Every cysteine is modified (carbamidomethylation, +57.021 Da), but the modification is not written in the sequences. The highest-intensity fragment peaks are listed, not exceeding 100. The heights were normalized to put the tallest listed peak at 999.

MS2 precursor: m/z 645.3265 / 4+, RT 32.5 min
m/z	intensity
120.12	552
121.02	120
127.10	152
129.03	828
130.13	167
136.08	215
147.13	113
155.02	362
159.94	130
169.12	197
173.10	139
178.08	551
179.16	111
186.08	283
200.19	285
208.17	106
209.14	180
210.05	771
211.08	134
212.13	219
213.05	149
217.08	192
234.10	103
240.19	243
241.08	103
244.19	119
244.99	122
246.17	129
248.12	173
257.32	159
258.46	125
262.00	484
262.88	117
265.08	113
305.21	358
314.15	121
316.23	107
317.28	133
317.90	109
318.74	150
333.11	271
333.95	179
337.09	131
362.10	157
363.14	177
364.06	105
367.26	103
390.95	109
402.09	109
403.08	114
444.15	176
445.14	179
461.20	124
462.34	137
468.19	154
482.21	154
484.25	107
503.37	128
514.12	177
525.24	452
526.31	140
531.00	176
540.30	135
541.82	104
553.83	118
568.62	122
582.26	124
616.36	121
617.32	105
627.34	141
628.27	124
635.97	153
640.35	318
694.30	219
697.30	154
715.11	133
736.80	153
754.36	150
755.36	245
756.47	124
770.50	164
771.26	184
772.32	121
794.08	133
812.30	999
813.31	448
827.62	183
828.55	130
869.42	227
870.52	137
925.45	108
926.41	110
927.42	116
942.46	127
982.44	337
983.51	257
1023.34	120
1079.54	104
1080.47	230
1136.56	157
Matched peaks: no ion series assigned
Peptide: unknown
Precursor neutral mass: 2577.277 Da

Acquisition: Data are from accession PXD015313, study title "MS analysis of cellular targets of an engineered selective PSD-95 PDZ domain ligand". Sample from Rattus norvegicus. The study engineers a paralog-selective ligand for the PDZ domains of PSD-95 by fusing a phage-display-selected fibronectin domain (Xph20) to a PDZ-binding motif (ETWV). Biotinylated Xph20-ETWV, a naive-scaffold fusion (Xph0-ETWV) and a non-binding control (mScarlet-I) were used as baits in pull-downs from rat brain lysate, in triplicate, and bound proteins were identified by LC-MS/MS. Sample details: strain: Sprague-Dawley; material: brain lysate pull-down; extract: streptavidin pull-down, in-gel tryptic digest. The proteins had been digested by trypsin. Note that the data were acquired on Orbitrap Fusion Lumos with HCD fragmentation. Fragment masses are of low resolution, good to about 0.5 m/z.